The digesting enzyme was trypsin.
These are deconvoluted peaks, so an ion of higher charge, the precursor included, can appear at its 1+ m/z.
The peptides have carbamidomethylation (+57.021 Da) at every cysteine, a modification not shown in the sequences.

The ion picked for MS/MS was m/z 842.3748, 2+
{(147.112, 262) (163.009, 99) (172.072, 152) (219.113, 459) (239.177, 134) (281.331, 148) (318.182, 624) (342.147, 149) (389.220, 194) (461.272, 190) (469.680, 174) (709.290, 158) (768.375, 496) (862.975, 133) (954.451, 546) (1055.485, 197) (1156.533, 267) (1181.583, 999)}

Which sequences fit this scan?
1. [Acetyl]-AGNGGETTWCFSQVK - high

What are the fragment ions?
147.112 y1, 342.147 b4, 461.272 y4, 768.375 y6, 954.451 y7, 1055.485 y8, 1156.533 y9